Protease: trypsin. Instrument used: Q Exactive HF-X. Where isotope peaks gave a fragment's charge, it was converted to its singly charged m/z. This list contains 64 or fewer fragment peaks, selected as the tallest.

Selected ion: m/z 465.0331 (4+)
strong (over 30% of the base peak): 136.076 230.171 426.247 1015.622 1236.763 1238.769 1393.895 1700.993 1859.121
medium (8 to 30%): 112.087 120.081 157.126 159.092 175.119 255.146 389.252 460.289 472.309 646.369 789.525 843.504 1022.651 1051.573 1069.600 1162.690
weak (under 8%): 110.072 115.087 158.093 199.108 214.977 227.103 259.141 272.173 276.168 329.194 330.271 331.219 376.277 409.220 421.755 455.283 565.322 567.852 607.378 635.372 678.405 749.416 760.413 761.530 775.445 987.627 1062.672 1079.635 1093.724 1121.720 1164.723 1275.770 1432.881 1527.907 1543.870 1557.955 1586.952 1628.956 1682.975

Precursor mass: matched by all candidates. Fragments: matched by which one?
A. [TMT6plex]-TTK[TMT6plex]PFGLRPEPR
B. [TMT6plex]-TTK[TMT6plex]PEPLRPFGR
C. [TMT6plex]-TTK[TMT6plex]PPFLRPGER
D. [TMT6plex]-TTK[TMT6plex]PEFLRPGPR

Selected: D, [TMT6plex]-TTK[TMT6plex]PEFLRPGPR. Matched b and y ions per candidate: 5 for A, 6 for B, 4 for C and 10 for D.

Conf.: very high
Fragment assignments:
175.119 → y1+ +R
272.173 → y2+ +P
329.194 → y3+ +G
426.247 → y4+ +P
421.755 → y7++ +FLR
331.219 → b1+ +[TMT6plex]-T
789.525 → b3+ +TK[TMT6plex]
1015.622 → b5+ +PE
1162.690 → b6+ +F
1275.770 → b7+ +L
158.093 → y1-NH3+
255.146 → y2-NH3+
409.220 → y4-NH3+
565.322 → y5-NH3+
678.405 → y6-NH3+
1051.573 → y9-NH3+
761.530 → a3+
987.627 → a5+
112.087 → R-NH3 immonium
120.081 → F immonium
230.171 → intact tag